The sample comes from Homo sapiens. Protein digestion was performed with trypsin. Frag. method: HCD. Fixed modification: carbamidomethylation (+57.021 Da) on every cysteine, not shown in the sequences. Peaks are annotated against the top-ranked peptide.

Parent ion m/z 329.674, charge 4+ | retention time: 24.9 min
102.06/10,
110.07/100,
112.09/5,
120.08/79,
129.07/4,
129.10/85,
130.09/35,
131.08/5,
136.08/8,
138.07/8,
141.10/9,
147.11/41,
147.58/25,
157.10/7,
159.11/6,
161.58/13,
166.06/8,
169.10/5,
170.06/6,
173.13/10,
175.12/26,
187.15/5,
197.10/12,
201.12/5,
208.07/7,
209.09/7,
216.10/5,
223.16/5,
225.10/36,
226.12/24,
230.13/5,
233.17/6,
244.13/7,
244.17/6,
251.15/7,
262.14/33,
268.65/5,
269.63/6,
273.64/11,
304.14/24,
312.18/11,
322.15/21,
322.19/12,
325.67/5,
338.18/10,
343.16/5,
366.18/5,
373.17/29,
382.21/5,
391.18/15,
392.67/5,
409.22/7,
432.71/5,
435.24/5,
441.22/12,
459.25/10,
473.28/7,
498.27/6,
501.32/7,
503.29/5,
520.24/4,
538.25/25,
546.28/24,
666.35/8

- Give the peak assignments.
  147.11: y1 | 262.14: y2 | 391.18: y3 | 538.25: y4 | 269.63: y4(2+) | 666.35: y5 | 441.22: y7(2+) | 322.15: b3 | 161.58: b3(2+) | 435.24: b4 | 268.65: b5(2+) | 325.67: b6(2+) | 129.10: y1-18 | 130.09: y1-17 | 244.13: y2-18 | 373.17: y3-18 | 520.24: y4-18 | 432.71: y7-17(2+) | 304.14: b3-18 | 157.10: a2 | 197.10: int SH-28 | 216.10: int TN | 223.16: int HL-28 | 225.10: int SH | 251.15: int HL | 338.18: int SHL | 102.06: immonium E | 110.07: immonium H | 120.08: immonium F

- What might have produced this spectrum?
  PSHLTNKFEDK (confidence 0.99)

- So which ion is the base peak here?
  mz=110.07; ion=immonium H; description=the immonium ion of histidine

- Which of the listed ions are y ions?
  y1, y2, y3, y4, y5 and y7.